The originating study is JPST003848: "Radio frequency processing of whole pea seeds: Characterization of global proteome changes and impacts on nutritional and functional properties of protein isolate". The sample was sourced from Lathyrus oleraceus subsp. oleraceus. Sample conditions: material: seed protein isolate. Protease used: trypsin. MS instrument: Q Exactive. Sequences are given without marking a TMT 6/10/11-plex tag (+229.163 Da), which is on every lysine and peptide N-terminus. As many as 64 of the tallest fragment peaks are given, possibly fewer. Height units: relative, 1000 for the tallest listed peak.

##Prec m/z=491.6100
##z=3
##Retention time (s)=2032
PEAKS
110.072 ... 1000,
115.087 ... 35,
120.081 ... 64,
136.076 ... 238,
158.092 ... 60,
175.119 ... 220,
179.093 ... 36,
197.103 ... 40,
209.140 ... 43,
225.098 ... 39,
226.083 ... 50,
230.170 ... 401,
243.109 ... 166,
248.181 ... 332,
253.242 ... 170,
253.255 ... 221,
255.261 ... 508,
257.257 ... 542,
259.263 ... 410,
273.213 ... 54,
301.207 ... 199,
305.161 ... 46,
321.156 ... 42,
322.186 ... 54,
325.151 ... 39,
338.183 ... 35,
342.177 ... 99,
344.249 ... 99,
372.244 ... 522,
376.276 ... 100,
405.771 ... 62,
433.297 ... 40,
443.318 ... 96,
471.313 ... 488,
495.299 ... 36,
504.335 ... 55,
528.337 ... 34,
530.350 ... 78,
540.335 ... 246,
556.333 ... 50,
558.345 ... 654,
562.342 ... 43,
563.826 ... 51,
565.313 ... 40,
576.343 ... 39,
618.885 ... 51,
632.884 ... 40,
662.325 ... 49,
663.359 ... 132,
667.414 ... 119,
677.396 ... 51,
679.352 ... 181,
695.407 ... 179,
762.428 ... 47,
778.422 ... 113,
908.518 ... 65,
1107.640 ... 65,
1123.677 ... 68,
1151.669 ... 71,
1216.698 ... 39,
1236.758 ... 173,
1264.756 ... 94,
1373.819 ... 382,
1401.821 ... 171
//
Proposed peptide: not identified
Precursor neutral mass: 1471.808 Da